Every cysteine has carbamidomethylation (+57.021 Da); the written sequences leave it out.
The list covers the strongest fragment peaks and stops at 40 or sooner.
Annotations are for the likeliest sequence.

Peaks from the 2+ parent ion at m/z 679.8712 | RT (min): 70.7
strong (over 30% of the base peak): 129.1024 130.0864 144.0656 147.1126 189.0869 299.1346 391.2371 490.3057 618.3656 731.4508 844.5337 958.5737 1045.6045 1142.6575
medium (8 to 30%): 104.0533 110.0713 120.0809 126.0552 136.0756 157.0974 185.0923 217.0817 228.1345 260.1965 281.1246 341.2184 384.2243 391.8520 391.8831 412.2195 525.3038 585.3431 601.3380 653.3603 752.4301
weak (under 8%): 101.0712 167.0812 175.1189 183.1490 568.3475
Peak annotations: imm(Q) (101.0712) | imm(M) (104.0533) | y1-H2O (129.1024) | y1-NH3 (130.0864) | y1 (147.1126) | internal-PS-CO (157.0974) | internal-PS-H2O (167.0812) | internal-PS (185.0923) | a2 (189.0869) | b2 (217.0817) | internal-NL (228.1345) | y2 (260.1965) | internal-PSN-H2O (281.1246) | internal-PSN (299.1346) | internal-NLL (341.2184) | y3 (391.2371) | internal-PSNL (412.2195) | y4 (490.3057) | internal-PSNLL (525.3038) | y5-NH3 (601.3380) | y5 (618.3656) | internal-PSNLLQ (653.3603) | y6 (731.4508) | y7 (844.5337) | y8 (958.5737) | y9 (1045.6045) | y10 (1142.6575)
Ranked matches: {"DTPSNLLQVMLK": "very strong"}
Mods: none | Intensity explained: 81% | Bond coverage: 10 of 11 | Observed mass: 1357.728 Da | Stretches of unproven order: D1-T2

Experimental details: Species: Schistosoma mansoni. Recorded for this sample: material: esophageal fragment; time: adult, 45 days after mouse infection. Peptides were generated by digestion with trypsin.